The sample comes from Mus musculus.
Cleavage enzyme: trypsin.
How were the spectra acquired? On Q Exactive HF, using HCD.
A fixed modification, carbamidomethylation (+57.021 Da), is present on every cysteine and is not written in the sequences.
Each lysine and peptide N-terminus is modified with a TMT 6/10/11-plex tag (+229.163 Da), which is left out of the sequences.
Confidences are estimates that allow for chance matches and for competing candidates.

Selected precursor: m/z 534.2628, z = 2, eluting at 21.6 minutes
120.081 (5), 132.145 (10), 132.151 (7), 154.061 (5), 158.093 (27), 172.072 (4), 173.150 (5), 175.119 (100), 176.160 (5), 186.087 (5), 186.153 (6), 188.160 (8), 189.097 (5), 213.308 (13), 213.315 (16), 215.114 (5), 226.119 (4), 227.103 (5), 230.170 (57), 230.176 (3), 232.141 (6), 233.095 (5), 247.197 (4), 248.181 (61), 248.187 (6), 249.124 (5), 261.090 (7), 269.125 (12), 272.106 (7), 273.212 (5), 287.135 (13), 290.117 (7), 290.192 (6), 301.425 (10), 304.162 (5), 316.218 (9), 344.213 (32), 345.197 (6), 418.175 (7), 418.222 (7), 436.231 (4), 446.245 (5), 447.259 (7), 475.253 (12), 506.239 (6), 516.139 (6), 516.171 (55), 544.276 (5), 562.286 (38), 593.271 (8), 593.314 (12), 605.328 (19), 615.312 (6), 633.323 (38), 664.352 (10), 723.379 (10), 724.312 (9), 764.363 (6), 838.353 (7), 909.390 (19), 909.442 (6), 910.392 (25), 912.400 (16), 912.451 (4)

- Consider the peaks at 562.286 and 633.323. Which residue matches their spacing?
  With a residue mass of 71.037, alanine (A) matches the gap of 71.037.

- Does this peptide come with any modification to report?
  No reportable modification.

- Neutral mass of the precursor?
  1066.511 Da, from (m/z − 1.00728) × 2.

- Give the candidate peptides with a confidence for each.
  NMSAMER - confident, 99%

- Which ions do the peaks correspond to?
  158.093 y(1)-NH3, 175.119 y(1), 230.170 cleaved tag, 272.106 int. MSA-H2O, 287.135 y(2)-NH3, 290.117 int. MSA, 304.162 y(2), 316.218 a(1), 344.213 b(1), 418.175 y(3)-NH3, 447.259 a(2), 475.253 b(2), 506.239 y(4), 544.276 b(3)-H2O, 562.286 b(3), 593.271 y(5), 605.328 a(4), 615.312 b(4)-H2O, 633.323 b(4), 724.312 y(6), 764.363 b(5)

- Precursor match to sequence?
  Theoretical m/z 534.2624; mass error +0.8 ppm.

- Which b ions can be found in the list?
  b1, b2, b3, b4 and b5.

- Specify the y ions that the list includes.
  y1, y2, y4, y5 and y6.

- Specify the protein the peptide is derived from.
  Actin-related protein 2/3 complex subunit 1A (Arpc1a, Q9R0Q6), residues 296 to 302.